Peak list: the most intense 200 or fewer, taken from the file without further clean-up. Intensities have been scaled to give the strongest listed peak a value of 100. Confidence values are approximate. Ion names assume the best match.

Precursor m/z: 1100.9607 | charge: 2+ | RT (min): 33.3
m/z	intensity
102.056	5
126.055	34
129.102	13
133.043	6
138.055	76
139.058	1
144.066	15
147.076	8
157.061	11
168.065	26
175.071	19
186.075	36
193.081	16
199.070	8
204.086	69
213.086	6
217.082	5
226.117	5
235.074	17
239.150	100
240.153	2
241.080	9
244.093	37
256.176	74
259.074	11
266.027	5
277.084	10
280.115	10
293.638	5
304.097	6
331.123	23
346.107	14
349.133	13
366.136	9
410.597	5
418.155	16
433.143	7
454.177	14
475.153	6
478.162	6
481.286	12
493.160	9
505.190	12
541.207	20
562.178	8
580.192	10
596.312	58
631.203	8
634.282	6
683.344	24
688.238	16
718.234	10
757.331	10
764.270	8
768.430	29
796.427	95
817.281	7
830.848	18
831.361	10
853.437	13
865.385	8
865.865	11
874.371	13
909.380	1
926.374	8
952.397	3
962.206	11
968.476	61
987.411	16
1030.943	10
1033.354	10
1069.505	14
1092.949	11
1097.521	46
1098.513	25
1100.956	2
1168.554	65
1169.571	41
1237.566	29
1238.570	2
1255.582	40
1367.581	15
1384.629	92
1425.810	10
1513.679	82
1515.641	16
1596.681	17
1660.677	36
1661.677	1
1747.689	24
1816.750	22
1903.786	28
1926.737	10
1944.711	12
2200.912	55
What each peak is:
239.150,b2-NH3
796.427,b7
1384.629,b13
1513.679,b14
256.176,b2
1168.554,b11
968.476,b9
596.312,b5
2200.912,p
1097.521,b10
1255.582,b12
244.093,int. QD
768.430,a7
1237.566,b12-H2O
1903.786,b18-H2O
683.344,b6
331.123,int. QDS
1816.750,b17-H2O
541.207,y6
175.071,y2-H2O
830.848,b15^2
235.074,int. M[Oxidation]S
193.081,y2
688.238,y7
454.177,y5
349.133,y4-H2O
853.437,b8
874.371,b16^2
481.286,b4
259.074,int. EM[Oxidation]-H2O
865.865,b16-NH3^2
1033.354,y10
280.115,y3
277.084,int. EM[Oxidation]
757.331,b14^2
493.160,int. SEEM[Oxidation]
199.070,int. SE-H2O
817.281,y8
226.117,int. PQ
217.082,int. SE
102.056,imm. E
952.397,b18-H2O^2
1100.956,p^2
1238.570,b12-H2O+i
240.153,b2-NH3+i
909.380,b17-NH3^2
Leading candidate: VRPQDSIGDEASEEM[Oxidation]SSSSSS - confident
Elemental formula: C84H137N25O42S
Monoisotopic mass: 2199.9074 Da
Precursor error: -0.2 ppm
Matched intensity: 63%
Backbone bonds with an ion: 16 of 20
Precursor neutral mass: 2199.907 Da

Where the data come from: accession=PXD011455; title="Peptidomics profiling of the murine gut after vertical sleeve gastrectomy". Sample origin: Mus musculus. Recorded for this sample: extract: 80% acetonitrile supernatant, HLB solid phase extraction, reduced and alkylated peptides. The analysis was done without digesting the sample with a protease. The instrument in this experiment was Q Exactive.